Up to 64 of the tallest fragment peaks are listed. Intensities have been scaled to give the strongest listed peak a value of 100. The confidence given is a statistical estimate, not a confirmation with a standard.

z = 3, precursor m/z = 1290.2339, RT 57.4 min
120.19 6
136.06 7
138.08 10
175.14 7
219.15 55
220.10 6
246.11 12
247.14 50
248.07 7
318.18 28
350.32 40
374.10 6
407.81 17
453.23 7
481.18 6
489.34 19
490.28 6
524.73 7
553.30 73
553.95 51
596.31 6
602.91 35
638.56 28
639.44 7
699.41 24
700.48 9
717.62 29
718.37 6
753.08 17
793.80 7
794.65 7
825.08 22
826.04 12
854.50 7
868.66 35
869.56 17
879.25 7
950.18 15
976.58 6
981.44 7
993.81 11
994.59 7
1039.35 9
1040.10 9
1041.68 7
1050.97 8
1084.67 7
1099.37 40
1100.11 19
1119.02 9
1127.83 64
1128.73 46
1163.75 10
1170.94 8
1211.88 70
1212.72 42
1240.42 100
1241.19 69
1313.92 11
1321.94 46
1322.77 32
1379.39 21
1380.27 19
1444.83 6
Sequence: FVAYDEEEEDYGPAGPNSYSGSAGTAVGAYDAPREAR (confidence 0.99)
Chemical formula: C167H238N44O63; Calculated mass: 3867.6772 Da; Precursor error: +0.7 ppm; Explained intensity: 67%; Bonds covered: 27 of 36; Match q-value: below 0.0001; Source protein: Afadin (Afdn, Q9QZQ1); Protein positions: 1728-1764; Species: Mus musculus; Measured neutral mass: 3867.680 Da; Order not shown by the fragments: F1-V2, P13-A14, G21-S22, G24-T25, A32-E35
Peak annotations: y1 = 175.14, y2 = 246.11, y6 = 699.41, y6++ = 350.32, y7++ = 407.81, y8++ = 489.34, y9++ = 524.73, y10++ = 553.30, y11++ = 602.91, y12++ = 638.56, y14++ = 717.62, y15++ = 753.08, y17++ = 825.08, y18++ = 868.66, y19++ = 950.18, y20++ = 993.81, y21++ = 1050.97, y22++ = 1099.37, y23++ = 1127.83, y25++ = 1211.88, y26++ = 1240.42, y27++ = 1321.94, y28++ = 1379.39, b2 = 247.14, b3 = 318.18, b4 = 481.18, b5 = 596.31, b7 = 854.50, y21-H2O++ = 1041.68, a2 = 219.15, a4 = 453.23, y23-NH3++ or y23-H2O++ = 1119.02, Y immonium = 136.06, y6 13C = 700.48

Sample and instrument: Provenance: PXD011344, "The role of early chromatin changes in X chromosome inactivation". The sample comes from Mus musculus. Experimental condition: strain: TX1072 female embryonic stem cell line or derived clone; material: embryonic stem cell nuclear extract; extract: anti-FLAG immunoprecipitation, on-bead digest. Proteolysis: trypsin. Peptides were fragmented with HCD and the spectra were recorded on Orbitrap Fusion. Fragment tolerance: 0.5 m/z.